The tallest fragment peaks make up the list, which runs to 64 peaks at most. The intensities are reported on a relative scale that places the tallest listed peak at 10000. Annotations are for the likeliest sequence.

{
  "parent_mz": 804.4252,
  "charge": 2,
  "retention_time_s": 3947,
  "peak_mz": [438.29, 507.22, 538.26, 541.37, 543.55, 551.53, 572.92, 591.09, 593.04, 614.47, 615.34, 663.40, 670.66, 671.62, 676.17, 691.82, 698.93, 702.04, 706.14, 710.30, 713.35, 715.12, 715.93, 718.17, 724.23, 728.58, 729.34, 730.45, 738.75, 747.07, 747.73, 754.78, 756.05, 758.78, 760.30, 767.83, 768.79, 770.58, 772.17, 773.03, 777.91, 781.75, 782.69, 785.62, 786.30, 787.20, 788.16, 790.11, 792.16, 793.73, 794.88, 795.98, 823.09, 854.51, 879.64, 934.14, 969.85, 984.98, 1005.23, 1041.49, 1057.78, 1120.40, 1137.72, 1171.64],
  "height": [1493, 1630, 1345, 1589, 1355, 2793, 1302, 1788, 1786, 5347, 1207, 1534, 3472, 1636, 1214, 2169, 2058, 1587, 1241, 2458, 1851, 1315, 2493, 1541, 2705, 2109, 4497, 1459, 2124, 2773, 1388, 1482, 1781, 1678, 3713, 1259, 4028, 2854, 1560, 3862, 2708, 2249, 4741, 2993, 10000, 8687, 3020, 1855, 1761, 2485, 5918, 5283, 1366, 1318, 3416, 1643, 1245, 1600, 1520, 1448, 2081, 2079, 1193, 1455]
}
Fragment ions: no ion series assigned
Interpretation: no peptide assigned
Neutral mass: 1606.836 Da

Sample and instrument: Organism of origin: Homo sapiens. Sample details: strain: HEK293T; material: cells; genotype: transient expression of SFB-tagged CTCF; treatment: gamma-irradiation; dose: 10 Gy; extract: SFB tandem affinity pull-down (streptavidin, S-protein), in-gel trypsin digest. Cleavage enzyme: trypsin. Peptides were fragmented with CID and the spectra were recorded on Orbitrap Fusion Lumos. MS2 resolution: low (0.5 m/z tolerance).